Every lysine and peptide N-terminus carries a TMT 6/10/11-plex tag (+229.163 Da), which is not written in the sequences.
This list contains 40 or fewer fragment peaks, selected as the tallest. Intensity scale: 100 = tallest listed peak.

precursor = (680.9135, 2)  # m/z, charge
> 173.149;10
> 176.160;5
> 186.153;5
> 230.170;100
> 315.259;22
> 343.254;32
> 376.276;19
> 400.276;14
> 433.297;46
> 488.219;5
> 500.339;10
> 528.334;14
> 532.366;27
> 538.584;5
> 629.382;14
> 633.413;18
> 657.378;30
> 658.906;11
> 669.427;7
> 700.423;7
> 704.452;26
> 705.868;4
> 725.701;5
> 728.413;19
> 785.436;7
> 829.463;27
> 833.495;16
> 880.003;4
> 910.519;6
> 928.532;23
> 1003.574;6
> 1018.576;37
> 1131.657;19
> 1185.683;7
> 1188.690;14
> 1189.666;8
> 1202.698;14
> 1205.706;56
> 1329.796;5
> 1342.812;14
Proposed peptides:
1) LGQEATVGK: almost certain, 99%
Monoisotopic mass: 1359.8128 Da; Precursor error: -0.2 ppm; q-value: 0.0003; Species: Canis lupus; Precursor neutral mass: 1359.812 Da
Labelled peaks: 230.170 -> cleaved tag, 433.297 -> y2, 1018.576 -> y8, 343.254 -> b1, 657.378 -> b4, 532.366 -> y3, 829.463 -> b6, 704.452 -> y5, 928.532 -> b7, 315.259 -> a1, 376.276 -> y1, 728.413 -> b5, 633.413 -> y4, 833.495 -> y6, 528.334 -> b3, 400.276 -> b2, 629.382 -> a4, 500.339 -> a3, 700.423 -> a5, 910.519 -> b7-H2O

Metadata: The sample analysed here came from Canis lupus familiaris. Recorded for this sample: strain: MDCK-II. Proteins were cut into peptides with trypsin. Spectra were acquired on Orbitrap Fusion Lumos.